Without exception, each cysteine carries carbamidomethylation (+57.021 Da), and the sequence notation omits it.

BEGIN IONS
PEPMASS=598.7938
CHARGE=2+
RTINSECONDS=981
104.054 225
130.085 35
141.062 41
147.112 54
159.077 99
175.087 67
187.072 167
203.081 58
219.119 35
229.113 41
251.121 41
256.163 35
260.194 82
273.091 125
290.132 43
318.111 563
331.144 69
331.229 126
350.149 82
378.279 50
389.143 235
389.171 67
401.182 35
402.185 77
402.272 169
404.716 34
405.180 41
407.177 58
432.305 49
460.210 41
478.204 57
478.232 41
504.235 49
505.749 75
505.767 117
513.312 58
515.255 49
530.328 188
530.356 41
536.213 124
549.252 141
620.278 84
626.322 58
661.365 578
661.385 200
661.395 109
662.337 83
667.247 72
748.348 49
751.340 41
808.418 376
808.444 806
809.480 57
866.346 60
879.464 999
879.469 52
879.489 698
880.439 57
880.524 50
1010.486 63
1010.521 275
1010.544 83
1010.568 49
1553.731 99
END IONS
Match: DAMAFMQAALK, probability 0.99
Chemical formula: C52H85N13O15S2
Theoretical neutral mass: 1195.5730 Da
Intensity explained: 49%
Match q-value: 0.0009
Neutral mass: 1195.573 Da
Order not shown by the fragments: D1-A2
What each peak is:
* 104.054 = immonium M
* 130.085 = y1-NH3
* 147.112 = y1
* 159.077 = a2
* 187.072 = b2
* 256.163 = int(AAL)
* 260.194 = y2
* 318.111 = b3
* 331.144 = int(MQA)
* 331.229 = y3
* 350.149 = int(MAF)
* 389.143 = b4
* 402.272 = y4
* 404.716 = y7^2
* 505.767 = y9^2
* 513.312 = y5-NH3
* 530.328 = y5
* 536.213 = b5
* 661.365 = y6
* 667.247 = b6
* 808.444 = y7
* 866.346 = b8
* 879.469 = y8
* 1010.521 = y9

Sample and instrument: The material is from Pseudomonas syringae. Digestion: trypsin. Instrument: TripleTOF 5600.